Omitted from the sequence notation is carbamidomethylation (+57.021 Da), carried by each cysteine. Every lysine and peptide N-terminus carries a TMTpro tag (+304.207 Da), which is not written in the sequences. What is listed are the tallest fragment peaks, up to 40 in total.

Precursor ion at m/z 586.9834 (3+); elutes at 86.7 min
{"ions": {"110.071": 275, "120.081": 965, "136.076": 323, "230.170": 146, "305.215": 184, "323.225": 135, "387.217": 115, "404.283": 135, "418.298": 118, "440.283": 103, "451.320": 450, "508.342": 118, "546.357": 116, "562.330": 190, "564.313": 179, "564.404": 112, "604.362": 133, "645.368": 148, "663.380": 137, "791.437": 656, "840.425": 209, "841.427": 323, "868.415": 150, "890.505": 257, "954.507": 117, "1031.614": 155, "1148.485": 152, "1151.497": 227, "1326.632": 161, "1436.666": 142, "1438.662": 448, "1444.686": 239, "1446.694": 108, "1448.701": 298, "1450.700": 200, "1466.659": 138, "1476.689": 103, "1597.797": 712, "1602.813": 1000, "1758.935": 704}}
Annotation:
* 451.320 = y1 +K
* 404.283 = b1 +V
* 564.313 = b2 +C
* 840.425 = b4 +FE
* 1758.935 = precursor
* 120.081 = imm. F
* 305.215 = cleaved tag
Likeliest peptide: VCFELFADK and a sodium ion in place of a proton (+21.982 Da), position not fixed by the fragments [low]

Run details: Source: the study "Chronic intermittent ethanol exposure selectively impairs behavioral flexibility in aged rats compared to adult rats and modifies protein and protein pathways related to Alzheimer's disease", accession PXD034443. Sample origin: Rattus norvegicus. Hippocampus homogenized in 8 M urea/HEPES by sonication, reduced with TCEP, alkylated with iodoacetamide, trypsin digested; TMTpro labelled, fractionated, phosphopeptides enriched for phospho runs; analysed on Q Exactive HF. Sample conditions: material: hippocampus; time: young adult (8 weeks old at start); tmt mix: ethanol gavage and water gavage rats; fraction: 14. Cleaved with trypsin. MS used: Q Exactive HF.